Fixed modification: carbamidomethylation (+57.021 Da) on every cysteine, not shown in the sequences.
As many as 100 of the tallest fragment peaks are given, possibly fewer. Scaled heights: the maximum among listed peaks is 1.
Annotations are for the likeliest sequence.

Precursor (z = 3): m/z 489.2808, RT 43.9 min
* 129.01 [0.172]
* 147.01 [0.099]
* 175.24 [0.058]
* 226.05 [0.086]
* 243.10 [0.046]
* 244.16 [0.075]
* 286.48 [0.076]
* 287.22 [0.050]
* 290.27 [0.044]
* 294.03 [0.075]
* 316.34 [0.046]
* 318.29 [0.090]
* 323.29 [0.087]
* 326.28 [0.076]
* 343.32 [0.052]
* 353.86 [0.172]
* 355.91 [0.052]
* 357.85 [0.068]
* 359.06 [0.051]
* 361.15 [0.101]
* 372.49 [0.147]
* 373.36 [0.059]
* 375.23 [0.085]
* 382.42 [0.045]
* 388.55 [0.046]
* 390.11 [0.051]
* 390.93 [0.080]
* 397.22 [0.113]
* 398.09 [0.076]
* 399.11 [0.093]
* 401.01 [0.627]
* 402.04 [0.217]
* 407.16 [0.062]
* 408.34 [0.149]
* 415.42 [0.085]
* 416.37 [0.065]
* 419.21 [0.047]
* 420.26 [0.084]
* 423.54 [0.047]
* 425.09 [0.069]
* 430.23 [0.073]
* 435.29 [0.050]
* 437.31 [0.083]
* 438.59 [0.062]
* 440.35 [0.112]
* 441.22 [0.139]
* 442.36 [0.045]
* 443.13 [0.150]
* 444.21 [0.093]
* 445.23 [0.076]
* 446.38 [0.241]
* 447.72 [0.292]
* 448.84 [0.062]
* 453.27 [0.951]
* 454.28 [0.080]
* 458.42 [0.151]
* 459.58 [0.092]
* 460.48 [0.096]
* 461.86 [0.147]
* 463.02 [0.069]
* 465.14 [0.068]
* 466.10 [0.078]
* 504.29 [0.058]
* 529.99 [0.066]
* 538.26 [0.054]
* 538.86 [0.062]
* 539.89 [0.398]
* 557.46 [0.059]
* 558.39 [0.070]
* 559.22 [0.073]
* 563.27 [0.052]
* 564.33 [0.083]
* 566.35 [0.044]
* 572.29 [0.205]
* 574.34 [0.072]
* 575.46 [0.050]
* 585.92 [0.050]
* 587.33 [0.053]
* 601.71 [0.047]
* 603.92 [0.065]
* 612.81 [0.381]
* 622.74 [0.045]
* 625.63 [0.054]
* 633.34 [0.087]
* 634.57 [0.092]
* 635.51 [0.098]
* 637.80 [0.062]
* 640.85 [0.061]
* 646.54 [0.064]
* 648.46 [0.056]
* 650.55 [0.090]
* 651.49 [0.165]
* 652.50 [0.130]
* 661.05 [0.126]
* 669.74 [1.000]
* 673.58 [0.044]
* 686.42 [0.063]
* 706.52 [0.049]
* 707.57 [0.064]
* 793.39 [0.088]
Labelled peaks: y1-H2O at 129.01, y1 at 147.01, b2-NH3 or y3++ at 226.05, b2 at 243.10, y5++ at 318.29, y6++ at 353.86, y7++ at 397.22, y4 at 564.33, b5 at 574.34, y11++ at 612.81, y5 at 635.51, b12-H2O++ at 651.49, y12++ at 669.74, y6 at 706.52, y7 at 793.39
First choice: KNFIAVSAANRFK (prob. 98%)
Mods: none
Theoretical neutral mass: 1464.8201 Da
Mass error: +0.3 ppm
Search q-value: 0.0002
Protein: Myosin light chain kinase 2, skeletal/cardiac muscle (MYLK2, Q9H1R3)
Position in protein: 571-583
Observed mass: 1464.821 Da
Stretches of unproven order: F3-A5, N10-F12

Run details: Source organism: Homo sapiens. Experimental condition: strain: 38HK (HPV38 E6/E7-transformed keratinocytes); material: nuclear protein extract; extract: tandem affinity purification (IgG then calmodulin). Protease for the digest: trypsin. Instrument and fragmentation method: LTQ Orbitrap Elite, CID. Low-resolution MS/MS; allow 0.5 m/z on fragment masses.